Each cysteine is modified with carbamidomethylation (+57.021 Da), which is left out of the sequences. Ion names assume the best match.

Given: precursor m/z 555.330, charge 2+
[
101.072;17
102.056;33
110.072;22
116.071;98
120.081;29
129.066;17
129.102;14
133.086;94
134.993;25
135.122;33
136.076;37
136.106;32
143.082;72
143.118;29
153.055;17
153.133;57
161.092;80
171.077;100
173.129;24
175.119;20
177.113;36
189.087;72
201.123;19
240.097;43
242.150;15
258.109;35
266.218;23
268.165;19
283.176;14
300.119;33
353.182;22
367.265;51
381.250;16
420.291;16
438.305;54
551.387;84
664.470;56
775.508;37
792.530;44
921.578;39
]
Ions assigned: 153.133 (y1 +K[Label:13C(6)]); 266.218 (y2 +L); 367.265 (y3 +T); 438.305 (y4 +A); 551.387 (y5 +L); 664.470 (y6 +I); 792.530 (y7 +Q); 921.578 (y8 +E); 189.087 (b2 +ST); 135.122 (y1-H2O); 136.106 (y1-NH3); 420.291 (y4-H2O); 775.508 (y7-NH3); 171.077 (b2-H2O); 300.119 (b3-H2O); 161.092 (a2); 240.097 (internal EQ-H2O); 242.150 (internal QI); 258.109 (internal EQ); 101.072 (imm Q); 102.056 (imm E)
Possible identities:
* STEQILATLK[Label:13C(6)] (0.99)
Modifications: a heavy SILAC label on K10
Intensity explained: 60%
Bond coverage: 8 of 9
Measured neutral mass: 1108.645 Da
Stretches of unproven order: S1-T2

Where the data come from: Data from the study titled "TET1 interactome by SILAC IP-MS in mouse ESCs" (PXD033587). The biological source of the sample is Mus musculus. Recorded for this sample: material: embryonic stem cells; silac mix: Tet1 FLAG IP (light) vs empty vector IP (heavy). Enzyme: trypsin. Recorded with HCD fragmentation (instrument: LTQ Orbitrap Velos).